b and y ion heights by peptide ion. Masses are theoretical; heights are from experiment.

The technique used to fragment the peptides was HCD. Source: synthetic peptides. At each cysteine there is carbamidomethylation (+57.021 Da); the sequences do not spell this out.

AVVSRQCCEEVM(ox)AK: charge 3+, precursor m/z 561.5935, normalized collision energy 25
171.113 18 b2
270.181 2 b3
464.254 2 y4
593.296 2 y5
663.784 3 y10++
707.300 34 y11++
722.339 2 y6
756.834 100 y12++
806.368 2 y13++

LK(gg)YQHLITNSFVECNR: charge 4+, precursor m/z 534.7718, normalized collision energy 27
175.119 3 y1
289.162 4 y2
289.621 2 y4++
339.155 9 y5++
356.229 3 b2
438.238 3 b10+++
449.193 29 y3
449.251 3 b6++
505.793 7 b7++
556.317 8 b8++
578.235 100 y4
613.338 16 b9++
656.854 61 b10++
677.304 70 y5
730.388 8 b11++
779.922 3 b12++
784.410 3 b5
824.372 3 y6
897.494 4 b6
1010.578 11 b7
1111.626 3 b8

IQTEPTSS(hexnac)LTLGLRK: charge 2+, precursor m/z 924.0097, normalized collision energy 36
242.150 89 b2
343.198 31 b3
472.240 4 b4
473.319 10 y4
586.404 5 y5
687.451 6 y6
800.535 5 y7
1090.647 4 y8
1177.679 4 y9
1375.779 100 y11
1504.822 6 y12
1605.869 17 y13

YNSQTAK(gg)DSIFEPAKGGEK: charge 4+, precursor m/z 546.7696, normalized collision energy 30
147.113 15 y1
276.155 2 y2
278.114 26 b2
343.695 37 y7++
365.146 8 b3
390.198 17 y4
408.217 3 y8++
481.751 17 y9++
507.263 7 y13+++
518.293 13 y5
530.942 5 y14+++
538.293 13 y10++
564.625 5 y15+++
581.809 11 y11++
589.330 11 y6
636.322 11 y17+++
639.322 26 y12++
674.336 4 y18+++
685.323 3 b11++
686.383 100 y7
760.391 15 y13++
795.910 11 y14++
815.426 23 y8
846.434 18 y15++
962.494 35 y9
1075.578 3 y10
1162.610 4 y11

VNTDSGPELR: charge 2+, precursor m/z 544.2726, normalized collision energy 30
175.119 13 y1
214.119 67 b2
288.203 20 y2
315.166 10 b3
329.680 2 y6++
387.193 2 y7++
417.246 2 y3
430.193 4 b4
437.717 3 y8++
494.738 4 y9++
514.298 25 y4
517.225 1 b5
571.320 43 y5
658.352 82 y6
773.379 52 y7
874.427 100 y8
988.469 22 y9

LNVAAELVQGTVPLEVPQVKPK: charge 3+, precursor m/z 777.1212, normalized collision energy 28
228.134 100 b2
244.166 13 y2
327.203 35 b3
348.724 4 y6++
372.261 10 y3
398.240 11 b4
469.277 6 b5
471.329 2 y4
567.848 34 y10++
598.320 13 b6
617.382 4 y11++
696.440 55 y6
711.404 11 b7
760.446 13 y14++
795.509 12 y7
809.980 13 y15++
810.472 19 b8
866.522 10 y16++
924.551 12 y8
931.043 10 y17++
938.531 3 b9
966.562 16 y18++
995.552 1 b10
1002.080 23 y19++
1037.635 4 y9
1051.615 11 y20++
1096.600 2 b11
1108.636 2 y21++
1134.688 99 y10
1233.757 9 y11
1334.804 5 y12
1391.826 13 y13
1519.884 6 y14
1618.953 1 y15

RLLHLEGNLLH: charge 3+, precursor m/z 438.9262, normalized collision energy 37
156.077 100 y1
260.671 21 b4++
269.161 12 y2
270.192 6 b2
317.213 9 b5++
381.735 18 b6++
382.245 7 y3
383.277 43 b3
410.245 18 b7++
467.267 31 b8++
520.335 64 b4
523.809 3 b9++
553.309 4 y5
633.419 8 b5
682.352 3 y6
762.462 3 b6
819.484 4 b7
933.526 20 b8
1046.611 2 b9

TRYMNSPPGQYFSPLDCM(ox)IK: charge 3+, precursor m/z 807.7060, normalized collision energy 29
147.113 10 y1
258.156 8 b2
260.197 4 y2
377.171 3 b6++
407.232 4 y3
421.219 3 b3
425.697 10 b7++
446.717 60 y7++
474.224 5 b8++
490.233 19 y8++
502.735 5 b9++
552.260 13 b4
566.764 26 b10++
567.263 34 y4
648.296 39 b11++
666.303 29 b5
682.290 24 y5
721.830 13 b12++
753.335 89 b6
765.346 17 b13++
786.365 12 y13++
795.374 17 y6
834.892 23 y14++
850.388 5 b7
892.427 100 y7
979.459 71 y8
1004.462 20 b9
1126.527 38 y9
1132.520 59 b10
1289.590 22 y10
1295.584 23 b11
1442.652 9 b12
1529.684 9 b13
1571.723 4 y13

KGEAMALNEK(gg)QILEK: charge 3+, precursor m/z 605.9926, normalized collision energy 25
147.113 54 y1
276.155 57 y2
389.239 50 y3
436.764 20 y6++
472.729 12 b9++
501.285 23 y7++
502.324 24 y4
517.244 27 b5
558.306 50 y8++
588.281 100 b6
593.798 27 b10++
614.848 11 y9++
630.382 70 y5
650.367 13 y10++
657.827 18 b11++
701.365 89 b7
714.369 29 b12++
770.911 24 b13++
815.408 43 b8
815.927 12 y13++
835.433 45 b14++
844.438 40 y14++
872.520 32 y6
944.451 26 b9
1001.563 27 y7
1115.605 26 y8

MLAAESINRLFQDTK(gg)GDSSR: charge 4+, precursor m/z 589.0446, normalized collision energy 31
175.119 7 y1
245.132 63 b2
316.169 25 b3
349.183 22 y3
382.188 13 y6++
432.712 25 y7++
464.210 8 y4
490.226 18 y8++
521.231 99 y5
613.310 6 y15+++
656.324 22 y16+++
680.003 30 y17+++
684.331 9 y11++
698.009 21 b18+++
703.682 71 y18+++
741.377 20 y19+++
762.382 11 y12++
763.369 36 y6
819.403 48 y13++
864.417 16 y7
875.945 35 y14++
919.461 100 y15++
979.444 23 y8
983.982 82 y16++
1019.501 40 y17++
1055.020 11 y18++
1107.503 8 y9